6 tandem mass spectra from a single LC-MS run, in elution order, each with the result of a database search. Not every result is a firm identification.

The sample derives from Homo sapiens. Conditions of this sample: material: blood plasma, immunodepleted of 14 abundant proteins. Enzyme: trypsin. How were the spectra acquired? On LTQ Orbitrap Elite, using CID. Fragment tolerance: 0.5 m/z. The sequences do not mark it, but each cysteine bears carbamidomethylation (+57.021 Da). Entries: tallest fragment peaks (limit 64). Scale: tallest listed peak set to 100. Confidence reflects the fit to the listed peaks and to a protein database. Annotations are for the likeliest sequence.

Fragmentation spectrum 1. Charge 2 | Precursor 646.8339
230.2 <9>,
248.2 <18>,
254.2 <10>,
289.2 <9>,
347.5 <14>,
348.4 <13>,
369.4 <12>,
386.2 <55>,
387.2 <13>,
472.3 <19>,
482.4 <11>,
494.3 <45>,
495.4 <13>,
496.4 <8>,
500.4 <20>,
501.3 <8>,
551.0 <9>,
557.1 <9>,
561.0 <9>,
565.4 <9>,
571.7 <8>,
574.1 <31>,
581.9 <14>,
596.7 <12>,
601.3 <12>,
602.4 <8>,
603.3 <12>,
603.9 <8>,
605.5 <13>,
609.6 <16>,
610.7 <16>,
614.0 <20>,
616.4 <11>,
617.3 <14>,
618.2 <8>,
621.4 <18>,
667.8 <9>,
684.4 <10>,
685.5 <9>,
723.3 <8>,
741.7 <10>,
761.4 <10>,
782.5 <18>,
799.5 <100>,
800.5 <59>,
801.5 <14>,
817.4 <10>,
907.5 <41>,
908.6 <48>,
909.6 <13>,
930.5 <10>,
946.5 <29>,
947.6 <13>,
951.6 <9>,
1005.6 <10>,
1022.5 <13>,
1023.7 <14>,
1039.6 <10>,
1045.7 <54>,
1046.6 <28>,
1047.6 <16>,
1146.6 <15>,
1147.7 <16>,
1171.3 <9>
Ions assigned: {"799.5": "b7", "800.5": "b7 13C", "386.2": "b3", "1045.7": "b9", "494.3": "y4", "907.5": "y8", "574.1": "b10²⁺", "946.5": "b8", "1046.6": "b9 13C", "500.4": "b4", "472.3": "a4", "248.2": "y2", "782.5": "b7-NH3", "1146.6": "b10", "947.6": "b8 13C", "1022.5": "y9", "495.4": "y4 13C", "387.2": "b3 13C", "482.4": "b4-H2O", "684.4": "b6", "254.2": "b2-NH3", "230.2": "y2-H2O", "501.3": "b4 13C"}
Candidate: NRN[Deamidated]NALDFVTK, 90%; else NRNN[Deamidated]ALDFVTK, 10%
Elemental formula: C55H89N17O19 | Calculated mass: 1291.6521 Da | Intensity explained: 56%

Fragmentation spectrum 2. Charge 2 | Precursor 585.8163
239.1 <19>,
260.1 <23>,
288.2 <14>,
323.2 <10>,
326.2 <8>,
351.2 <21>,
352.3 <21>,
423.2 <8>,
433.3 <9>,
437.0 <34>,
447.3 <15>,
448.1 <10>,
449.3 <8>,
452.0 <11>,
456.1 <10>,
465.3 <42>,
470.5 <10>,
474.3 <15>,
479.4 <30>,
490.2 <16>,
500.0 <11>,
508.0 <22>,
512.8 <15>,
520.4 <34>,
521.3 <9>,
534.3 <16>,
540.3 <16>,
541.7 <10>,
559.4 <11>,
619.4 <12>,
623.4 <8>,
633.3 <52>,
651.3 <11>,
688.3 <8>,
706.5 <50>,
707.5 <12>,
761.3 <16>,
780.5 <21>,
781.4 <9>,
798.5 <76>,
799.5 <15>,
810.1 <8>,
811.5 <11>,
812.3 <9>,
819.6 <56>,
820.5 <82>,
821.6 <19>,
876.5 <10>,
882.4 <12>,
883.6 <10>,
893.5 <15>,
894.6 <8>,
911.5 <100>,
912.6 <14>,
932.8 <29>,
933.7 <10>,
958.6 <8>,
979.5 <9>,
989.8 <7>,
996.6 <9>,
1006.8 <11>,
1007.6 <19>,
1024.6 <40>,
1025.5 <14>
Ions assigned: {"911.5": "b8", "820.5": "y7", "798.5": "b7", "633.3": "b6-H2O", "706.5": "y6", "465.3": "b4", "1024.6": "b9", "520.4": "y4", "479.4": "y8²⁺", "508.0": "y9²⁺", "780.5": "b7-H2O", "351.2": "b3", "1007.6": "b9-NH3", "821.6": "y7 13C", "534.3": "b5-H2O", "447.3": "b4-H2O", "893.5": "b8-H2O", "799.5": "b7 13C", "1025.5": "b9 13C", "912.6": "b8 13C", "707.5": "y6 13C", "619.4": "y5", "651.3": "b6", "323.2": "a3", "521.3": "y4 13C", "996.6": "y9-H2O or a9", "894.6": "b8-H2O 13C", "623.4": "a6"}
Candidate: [Formyl]-QGHNSVFLIK, 90%
Elemental formula: C53H83N15O15 | Calculated mass: 1169.6193 Da | Intensity explained: 61%

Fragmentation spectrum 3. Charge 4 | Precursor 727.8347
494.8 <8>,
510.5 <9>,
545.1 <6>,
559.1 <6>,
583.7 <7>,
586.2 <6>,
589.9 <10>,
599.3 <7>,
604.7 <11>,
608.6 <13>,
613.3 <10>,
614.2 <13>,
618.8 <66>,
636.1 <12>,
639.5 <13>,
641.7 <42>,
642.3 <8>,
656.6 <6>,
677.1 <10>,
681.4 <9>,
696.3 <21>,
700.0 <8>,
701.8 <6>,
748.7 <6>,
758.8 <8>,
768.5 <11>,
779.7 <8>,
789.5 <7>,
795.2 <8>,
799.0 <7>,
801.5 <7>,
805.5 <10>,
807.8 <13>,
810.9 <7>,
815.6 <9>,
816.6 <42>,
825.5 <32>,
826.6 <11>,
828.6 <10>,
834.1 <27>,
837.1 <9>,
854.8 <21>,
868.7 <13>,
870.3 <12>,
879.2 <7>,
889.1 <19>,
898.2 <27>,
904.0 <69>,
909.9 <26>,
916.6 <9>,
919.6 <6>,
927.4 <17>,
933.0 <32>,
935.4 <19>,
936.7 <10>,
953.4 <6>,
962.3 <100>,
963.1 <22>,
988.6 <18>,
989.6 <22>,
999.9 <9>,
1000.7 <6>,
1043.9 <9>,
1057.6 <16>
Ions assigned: no assignments
Candidate: not identified

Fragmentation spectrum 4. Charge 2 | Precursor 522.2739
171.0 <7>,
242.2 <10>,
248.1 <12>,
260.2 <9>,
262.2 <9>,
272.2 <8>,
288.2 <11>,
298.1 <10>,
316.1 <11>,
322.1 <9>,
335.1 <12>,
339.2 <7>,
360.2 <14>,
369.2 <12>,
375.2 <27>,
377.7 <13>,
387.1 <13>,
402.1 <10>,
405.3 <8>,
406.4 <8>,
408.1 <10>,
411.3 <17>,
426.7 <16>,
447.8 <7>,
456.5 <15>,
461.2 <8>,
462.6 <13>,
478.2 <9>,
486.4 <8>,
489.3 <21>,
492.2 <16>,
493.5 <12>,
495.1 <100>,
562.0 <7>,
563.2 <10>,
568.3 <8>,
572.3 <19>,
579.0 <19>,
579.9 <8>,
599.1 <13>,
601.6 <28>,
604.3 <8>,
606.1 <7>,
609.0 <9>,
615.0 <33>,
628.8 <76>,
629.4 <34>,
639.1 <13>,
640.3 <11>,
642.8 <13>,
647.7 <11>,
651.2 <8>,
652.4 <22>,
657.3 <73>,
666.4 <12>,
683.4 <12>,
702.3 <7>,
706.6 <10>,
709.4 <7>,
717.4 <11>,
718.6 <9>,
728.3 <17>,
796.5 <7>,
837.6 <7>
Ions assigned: {"657.3": "y5", "411.3": "y3", "728.3": "y6", "387.1": "b4", "369.2": "b4-H2O", "248.1": "y2", "288.2": "a3", "316.1": "b3", "298.1": "b3-H2O", "796.5": "b7"}
Candidate: [Formyl]-VSTAFVYTK, 85%
Elemental formula: C49H74N10O15 | Calculated mass: 1042.5335 Da | Intensity explained: 18%

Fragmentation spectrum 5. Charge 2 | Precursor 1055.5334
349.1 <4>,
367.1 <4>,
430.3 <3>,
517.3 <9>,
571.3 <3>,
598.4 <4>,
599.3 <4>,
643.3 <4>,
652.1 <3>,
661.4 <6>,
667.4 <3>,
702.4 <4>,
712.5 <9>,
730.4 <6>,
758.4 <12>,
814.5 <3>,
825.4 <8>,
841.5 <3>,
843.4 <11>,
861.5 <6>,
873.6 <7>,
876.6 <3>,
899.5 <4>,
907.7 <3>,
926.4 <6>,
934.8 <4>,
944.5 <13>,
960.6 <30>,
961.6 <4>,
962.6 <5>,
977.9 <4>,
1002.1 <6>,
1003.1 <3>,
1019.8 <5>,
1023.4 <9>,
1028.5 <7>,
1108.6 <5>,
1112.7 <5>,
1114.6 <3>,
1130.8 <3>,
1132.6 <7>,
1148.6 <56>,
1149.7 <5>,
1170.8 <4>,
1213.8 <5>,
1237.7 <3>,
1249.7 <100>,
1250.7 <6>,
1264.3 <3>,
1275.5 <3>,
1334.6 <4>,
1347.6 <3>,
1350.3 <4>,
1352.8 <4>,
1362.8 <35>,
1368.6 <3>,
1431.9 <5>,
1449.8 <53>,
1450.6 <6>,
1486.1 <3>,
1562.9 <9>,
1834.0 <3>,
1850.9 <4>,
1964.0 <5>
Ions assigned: {"1249.7": "y12", "1148.6": "y11", "1449.8": "y14", "1362.8": "y13", "960.6": "y9", "944.5": "b9-H2O", "758.4": "y7", "843.4": "b8-H2O", "517.3": "y5", "1562.9": "y15", "873.6": "y8", "1132.6": "b11-H2O", "1250.7": "y12 13C", "661.4": "b6", "730.4": "b7-H2O", "861.5": "b8", "1431.9": "y14-H2O", "962.6": "b9", "1964.0": "b19", "1149.7": "y11 13C", "961.6": "y9 13C", "643.3": "b6-H2O", "1334.6": "b13-H2O", "1850.9": "b18", "1352.8": "b13", "1130.8": "y11-H2O", "1834.0": "b18-NH3", "430.3": "y4", "1237.7": "b12"}
Candidate: YED[Dehydrated]GTLSLTSTSDLQSGIIK, 50%; else YEDGT[Dehydrated]LSLTSTSDLQSGIIK, 30%; else YE[Dehydrated]DGTLSLTSTSDLQSGIIK, 10%

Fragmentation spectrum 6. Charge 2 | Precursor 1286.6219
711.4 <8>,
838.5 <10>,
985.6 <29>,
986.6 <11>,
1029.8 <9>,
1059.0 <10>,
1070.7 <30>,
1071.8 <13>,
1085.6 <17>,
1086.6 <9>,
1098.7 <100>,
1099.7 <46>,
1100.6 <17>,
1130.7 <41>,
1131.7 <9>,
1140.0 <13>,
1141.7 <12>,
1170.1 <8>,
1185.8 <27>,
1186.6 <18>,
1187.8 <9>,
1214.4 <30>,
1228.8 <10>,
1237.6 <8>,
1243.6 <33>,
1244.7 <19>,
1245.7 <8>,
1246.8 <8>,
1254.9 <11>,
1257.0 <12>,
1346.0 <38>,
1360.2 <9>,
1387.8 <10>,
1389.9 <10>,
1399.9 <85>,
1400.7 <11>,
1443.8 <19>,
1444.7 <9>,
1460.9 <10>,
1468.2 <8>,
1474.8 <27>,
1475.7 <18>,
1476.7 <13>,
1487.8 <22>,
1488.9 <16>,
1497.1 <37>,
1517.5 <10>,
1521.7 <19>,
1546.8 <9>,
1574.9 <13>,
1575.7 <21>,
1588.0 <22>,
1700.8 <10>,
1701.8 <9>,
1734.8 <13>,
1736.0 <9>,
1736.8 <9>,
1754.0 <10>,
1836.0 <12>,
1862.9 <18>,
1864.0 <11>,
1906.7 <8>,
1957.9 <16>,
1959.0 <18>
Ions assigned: {"1098.7": "b10", "1099.7": "b10 13C", "1070.7": "a10", "985.6": "b9", "1474.8": "y13", "1185.8": "b11", "1487.8": "b14", "1588.0": "y14", "1862.9": "b17", "1186.6": "b11 13C", "1475.7": "y13 13C", "1085.6": "y9", "1488.9": "b14 13C", "1574.9": "b15", "1734.8": "b16", "986.6": "b9 13C", "1864.0": "b17 13C", "1387.8": "y12", "1700.8": "y15", "838.5": "y7", "1086.6": "y9 13C", "1701.8": "y15 13C"}
Candidate: [Formyl]-GMTRPLSTLISSSQSCQYTLDAK, 20%; else GMTRPLS[Formyl]TLISSSQSCQYTLDAK, 10%